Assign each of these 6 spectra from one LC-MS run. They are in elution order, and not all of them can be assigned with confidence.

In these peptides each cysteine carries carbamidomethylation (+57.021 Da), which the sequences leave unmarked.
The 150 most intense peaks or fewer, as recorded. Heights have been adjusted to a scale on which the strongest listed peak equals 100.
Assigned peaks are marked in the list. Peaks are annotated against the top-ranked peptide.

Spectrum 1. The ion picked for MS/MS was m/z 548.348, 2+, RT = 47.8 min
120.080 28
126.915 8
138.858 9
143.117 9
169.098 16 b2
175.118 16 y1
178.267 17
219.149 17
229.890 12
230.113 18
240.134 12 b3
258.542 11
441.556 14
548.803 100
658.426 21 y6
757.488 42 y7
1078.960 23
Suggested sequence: PAAVVVVATIR
Certainty: confident, 99%
PTMs: none | Bond coverage: 5 of 10

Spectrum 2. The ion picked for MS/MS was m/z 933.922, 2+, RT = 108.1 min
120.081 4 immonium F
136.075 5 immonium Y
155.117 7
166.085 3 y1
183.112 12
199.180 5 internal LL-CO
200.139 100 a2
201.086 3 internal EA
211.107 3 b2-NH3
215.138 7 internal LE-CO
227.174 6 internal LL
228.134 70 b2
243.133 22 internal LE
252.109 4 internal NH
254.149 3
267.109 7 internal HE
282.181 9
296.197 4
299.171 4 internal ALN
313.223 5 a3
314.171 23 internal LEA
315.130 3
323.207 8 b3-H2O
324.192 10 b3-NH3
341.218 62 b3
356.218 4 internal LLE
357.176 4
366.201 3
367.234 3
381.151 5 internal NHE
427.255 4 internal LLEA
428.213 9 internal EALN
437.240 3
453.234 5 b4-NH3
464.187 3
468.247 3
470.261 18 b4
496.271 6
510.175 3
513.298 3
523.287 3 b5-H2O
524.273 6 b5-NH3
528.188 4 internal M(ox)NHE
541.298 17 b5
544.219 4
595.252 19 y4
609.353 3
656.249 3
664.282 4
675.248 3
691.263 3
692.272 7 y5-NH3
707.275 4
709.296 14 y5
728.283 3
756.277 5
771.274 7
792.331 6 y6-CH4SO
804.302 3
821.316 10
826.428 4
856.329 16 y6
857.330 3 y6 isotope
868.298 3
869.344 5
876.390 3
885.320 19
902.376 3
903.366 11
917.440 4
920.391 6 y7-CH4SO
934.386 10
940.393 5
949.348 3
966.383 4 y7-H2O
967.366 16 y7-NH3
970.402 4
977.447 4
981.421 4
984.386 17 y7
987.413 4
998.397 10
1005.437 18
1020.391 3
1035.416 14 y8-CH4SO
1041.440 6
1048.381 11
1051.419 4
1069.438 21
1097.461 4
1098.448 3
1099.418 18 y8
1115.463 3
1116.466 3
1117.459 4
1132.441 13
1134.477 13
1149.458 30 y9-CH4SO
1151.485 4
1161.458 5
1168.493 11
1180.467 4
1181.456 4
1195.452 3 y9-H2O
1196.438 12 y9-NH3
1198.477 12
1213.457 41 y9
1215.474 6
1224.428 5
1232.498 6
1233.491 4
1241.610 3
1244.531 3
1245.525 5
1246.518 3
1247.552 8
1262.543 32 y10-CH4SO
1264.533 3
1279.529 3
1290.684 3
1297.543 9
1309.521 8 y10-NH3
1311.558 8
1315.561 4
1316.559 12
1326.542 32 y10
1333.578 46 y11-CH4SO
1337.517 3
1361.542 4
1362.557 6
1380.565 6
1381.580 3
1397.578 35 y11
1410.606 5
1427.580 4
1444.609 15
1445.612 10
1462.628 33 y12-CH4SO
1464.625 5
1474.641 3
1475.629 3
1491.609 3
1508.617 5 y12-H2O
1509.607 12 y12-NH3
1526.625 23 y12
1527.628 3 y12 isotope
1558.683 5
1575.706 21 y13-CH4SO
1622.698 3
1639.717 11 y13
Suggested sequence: NLLEALNDQM(ox)NHEYF
Certainty: confident, 99%
PTMs: oxidation on M10 | Bond coverage: 11 of 14

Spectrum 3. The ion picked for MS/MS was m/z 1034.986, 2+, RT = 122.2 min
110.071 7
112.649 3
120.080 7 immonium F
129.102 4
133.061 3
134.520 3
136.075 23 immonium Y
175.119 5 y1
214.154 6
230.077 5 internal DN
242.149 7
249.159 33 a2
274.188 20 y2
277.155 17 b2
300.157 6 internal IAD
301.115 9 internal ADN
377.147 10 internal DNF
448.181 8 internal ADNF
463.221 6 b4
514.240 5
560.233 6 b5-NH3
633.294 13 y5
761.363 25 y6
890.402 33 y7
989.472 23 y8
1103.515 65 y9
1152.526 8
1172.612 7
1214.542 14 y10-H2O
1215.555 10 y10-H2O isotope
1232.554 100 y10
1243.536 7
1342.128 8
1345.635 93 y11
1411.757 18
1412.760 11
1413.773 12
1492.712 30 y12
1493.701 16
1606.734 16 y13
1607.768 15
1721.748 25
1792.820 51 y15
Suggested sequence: YIADNFLENVEQFN(-nh3)DVR
Certainty: likely, 70%

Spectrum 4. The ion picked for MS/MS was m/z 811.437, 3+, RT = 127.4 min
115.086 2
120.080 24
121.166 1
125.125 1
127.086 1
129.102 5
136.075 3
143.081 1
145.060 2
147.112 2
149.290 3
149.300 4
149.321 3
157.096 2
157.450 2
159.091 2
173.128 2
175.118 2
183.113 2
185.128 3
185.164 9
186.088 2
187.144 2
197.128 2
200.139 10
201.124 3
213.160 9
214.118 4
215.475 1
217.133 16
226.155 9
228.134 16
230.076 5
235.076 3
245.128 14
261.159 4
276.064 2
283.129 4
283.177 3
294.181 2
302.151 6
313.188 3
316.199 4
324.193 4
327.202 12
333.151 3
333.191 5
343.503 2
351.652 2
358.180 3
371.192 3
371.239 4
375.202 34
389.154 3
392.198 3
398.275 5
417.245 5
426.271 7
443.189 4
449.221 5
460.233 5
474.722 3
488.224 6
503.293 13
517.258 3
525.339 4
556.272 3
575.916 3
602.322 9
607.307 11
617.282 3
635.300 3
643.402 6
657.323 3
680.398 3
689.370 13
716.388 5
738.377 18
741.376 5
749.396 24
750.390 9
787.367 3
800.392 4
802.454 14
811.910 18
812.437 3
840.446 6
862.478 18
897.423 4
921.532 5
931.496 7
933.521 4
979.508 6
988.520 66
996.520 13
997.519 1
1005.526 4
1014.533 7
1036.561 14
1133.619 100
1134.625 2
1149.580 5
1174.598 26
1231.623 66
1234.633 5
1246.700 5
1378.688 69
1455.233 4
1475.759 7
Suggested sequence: none found

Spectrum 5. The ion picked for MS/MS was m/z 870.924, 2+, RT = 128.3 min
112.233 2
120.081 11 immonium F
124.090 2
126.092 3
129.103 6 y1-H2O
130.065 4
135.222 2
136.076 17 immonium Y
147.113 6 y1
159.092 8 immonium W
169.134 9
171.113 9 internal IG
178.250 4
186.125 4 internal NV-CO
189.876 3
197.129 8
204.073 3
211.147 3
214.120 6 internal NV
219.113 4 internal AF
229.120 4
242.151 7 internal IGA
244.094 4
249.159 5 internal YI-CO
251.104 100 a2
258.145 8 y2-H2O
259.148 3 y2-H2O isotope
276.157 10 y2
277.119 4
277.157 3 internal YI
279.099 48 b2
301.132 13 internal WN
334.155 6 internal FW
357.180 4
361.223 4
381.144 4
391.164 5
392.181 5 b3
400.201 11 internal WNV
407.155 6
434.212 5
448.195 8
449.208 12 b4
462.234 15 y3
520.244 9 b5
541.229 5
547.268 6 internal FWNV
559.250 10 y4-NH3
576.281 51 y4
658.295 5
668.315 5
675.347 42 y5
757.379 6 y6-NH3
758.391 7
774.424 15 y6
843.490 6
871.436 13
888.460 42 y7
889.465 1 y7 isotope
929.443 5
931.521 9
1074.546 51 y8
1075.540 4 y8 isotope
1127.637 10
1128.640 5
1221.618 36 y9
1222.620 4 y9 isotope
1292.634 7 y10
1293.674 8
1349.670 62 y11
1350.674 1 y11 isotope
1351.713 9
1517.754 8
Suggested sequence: DYIGAFWNVVNWEK
Certainty: confident, 99%
PTMs: none | Bond coverage: 12 of 13

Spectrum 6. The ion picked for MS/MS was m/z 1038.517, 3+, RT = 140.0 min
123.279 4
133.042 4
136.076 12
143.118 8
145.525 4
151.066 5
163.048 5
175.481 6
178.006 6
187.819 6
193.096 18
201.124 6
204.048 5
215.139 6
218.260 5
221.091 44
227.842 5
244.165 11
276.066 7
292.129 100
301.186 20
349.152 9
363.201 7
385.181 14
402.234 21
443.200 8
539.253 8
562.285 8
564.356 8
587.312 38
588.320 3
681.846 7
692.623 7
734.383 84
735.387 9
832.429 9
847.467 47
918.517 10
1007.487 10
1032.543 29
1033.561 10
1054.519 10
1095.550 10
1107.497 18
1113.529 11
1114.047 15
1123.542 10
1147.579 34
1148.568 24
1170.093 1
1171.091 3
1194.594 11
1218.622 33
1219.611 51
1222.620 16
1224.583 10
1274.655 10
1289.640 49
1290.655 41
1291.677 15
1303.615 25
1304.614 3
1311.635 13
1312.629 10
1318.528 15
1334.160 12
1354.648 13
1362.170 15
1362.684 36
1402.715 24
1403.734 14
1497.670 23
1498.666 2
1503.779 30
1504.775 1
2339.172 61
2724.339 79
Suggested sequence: no reliable match

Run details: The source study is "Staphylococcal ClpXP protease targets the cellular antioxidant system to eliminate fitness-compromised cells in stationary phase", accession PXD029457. The sample was taken from Staphylococcus aureus. For digestion, trypsin was used. Acquisition was done on Orbitrap Fusion Lumos.